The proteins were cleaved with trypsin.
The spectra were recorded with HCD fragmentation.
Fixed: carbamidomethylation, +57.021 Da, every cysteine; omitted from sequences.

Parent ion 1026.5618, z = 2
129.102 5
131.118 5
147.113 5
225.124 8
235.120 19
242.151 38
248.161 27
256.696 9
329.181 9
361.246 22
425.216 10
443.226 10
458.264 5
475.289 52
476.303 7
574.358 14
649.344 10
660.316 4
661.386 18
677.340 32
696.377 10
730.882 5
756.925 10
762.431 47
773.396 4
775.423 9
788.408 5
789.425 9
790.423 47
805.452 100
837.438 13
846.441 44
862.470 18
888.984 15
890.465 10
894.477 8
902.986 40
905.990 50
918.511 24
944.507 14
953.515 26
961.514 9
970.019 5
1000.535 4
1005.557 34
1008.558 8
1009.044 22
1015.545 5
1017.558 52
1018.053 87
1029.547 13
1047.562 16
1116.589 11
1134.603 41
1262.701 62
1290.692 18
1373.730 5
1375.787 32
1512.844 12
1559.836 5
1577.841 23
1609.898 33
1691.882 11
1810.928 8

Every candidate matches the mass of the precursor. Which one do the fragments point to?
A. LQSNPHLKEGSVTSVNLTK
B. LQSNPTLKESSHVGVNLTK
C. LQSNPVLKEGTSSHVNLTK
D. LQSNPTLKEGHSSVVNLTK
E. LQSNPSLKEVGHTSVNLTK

Answer: A, LQSNPHLKEGSVTSVNLTK.

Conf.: very strong, 99%
Fragment matches:
y(1)-H2O	129.102
y(1)	147.113
b(2)-NH3	225.124
internal PH	235.120
b(2)	242.151
y(2)	248.161
b(3)	329.181
y(3)	361.246
b(4)-H2O	425.216
b(4)	443.226
y(4)-NH3	458.264
y(4)	475.289
internal PHLK	476.303
y(5)	574.358
a(6)	649.344
b(6)-NH3	660.316
y(6)	661.386
b(6)	677.340
b(14)-H2O 2+	730.882
y(14) 2+	756.925
y(7)	762.431
b(7)-NH3	773.396
b(15) 2+	789.425
b(7)	790.423
y(15) 2+	805.452
b(16)-H2O 2+	837.438
b(16) 2+	846.441
y(16) 2+	862.470
b(17)-NH3 2+	894.477
b(17) 2+	902.986
y(17) 2+	905.990
b(8)	918.511
b(18)-H2O 2+	944.507
b(18) 2+	953.515
y(18)-NH3 2+	961.514
y(18) 2+	970.019
y(10)	1005.557
p-H2O 2+	1017.558
p-NH3 2+	1018.053
b(9)-H2O	1029.547
b(9)	1047.562
y(11)-H2O	1116.589
y(11)	1134.603
y(12)	1262.701
b(12)	1290.692
b(13)-H2O	1373.730
y(13)	1375.787
y(14)	1512.844
b(15)-H2O	1559.836
b(15)	1577.841
y(15)	1609.898
b(16)	1691.882